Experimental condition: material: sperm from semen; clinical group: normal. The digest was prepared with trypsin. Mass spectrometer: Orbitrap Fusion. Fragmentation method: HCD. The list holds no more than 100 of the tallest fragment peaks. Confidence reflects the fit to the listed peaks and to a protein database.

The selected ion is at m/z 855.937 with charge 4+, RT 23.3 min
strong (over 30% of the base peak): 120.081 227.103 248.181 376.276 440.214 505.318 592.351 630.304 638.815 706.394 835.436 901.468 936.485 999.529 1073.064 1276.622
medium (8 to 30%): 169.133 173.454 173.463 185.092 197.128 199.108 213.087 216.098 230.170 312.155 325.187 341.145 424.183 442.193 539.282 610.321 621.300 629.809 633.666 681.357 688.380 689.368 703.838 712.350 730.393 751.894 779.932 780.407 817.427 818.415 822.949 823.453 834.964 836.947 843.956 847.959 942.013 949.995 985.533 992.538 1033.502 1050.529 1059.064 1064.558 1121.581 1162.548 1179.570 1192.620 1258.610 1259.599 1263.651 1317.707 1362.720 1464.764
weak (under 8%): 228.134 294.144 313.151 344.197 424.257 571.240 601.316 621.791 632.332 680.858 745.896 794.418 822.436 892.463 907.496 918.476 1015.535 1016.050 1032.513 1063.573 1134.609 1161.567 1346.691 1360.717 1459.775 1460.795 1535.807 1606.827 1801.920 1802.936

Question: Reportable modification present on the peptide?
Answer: Yes, modified as follows: a TMT 6/10/11-plex tag on the N-terminus and a TMT 6/10/11-plex tag on K28.

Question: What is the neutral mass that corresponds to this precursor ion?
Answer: 3419.719 Da. Working: subtract the proton mass 1.00728 from the m/z, then multiply by 4.

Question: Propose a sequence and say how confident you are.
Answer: [TMT6plex]-DPVQVAAPSDHGVGIEPVFPENTENSEK[TMT6plex]
Est. probability: 0.99
Next best: none close

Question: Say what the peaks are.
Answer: 376.276 is y1, 505.318 is y2, 592.351 is y3, 706.394 is y4, 835.436 is y5, 936.485 is y6, 1050.529 is y7, 1179.570 is y8, 1276.622 is y9, 638.815 is y9++, 712.350 is y10++, 1346.691 is b11, 751.894 is b13++, 780.407 is b14++, 836.947 is b15++, 1801.920 is b16, 901.468 is b16++, 949.995 is b17++, 999.529 is b18++, 1073.064 is b19++, 1121.581 is b20++, 688.380 is y4-H2O, 689.368 is y4-NH3, 817.427 is y5-H2O, 818.415 is y5-NH3, 918.476 is y6-H2O, 1032.513 is y7-H2O, 1033.502 is y7-NH3, 1161.567 is y8-H2O, 1162.548 is y8-NH3, 1258.610 is y9-H2O, 1259.599 is y9-NH3, 629.809 is y9-H2O++, 630.304 is y9-NH3++, 703.838 is y10-NH3++, 892.463 is b16-H2O++, 1064.558 is b19-NH3++, 169.133 is int PV-CO, 185.092 is int PS, 197.128 is int PV, 199.108 is int EP-CO, 216.098 is int NT, 227.103 is int EP, 228.134 is int VQ, 325.187 is int PVQ, 341.145 is int PEN, 344.197 is int PVF, 424.257 is int PVQV, 442.193 is int PENT, 571.240 is int PENTE, 120.081 is Imm-F, 230.170 is whole tag, 1802.936 is b16 iso1

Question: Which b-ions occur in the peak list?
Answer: b11, b13, b14, b15, b16, b17, b18, b19 and b20.

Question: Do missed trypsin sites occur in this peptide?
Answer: Zero missed sites.

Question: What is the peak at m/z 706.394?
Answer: The ion y4 gives the peak at m/z 706.394; it corresponds to the last 4 residues (NSEK), charge 1+.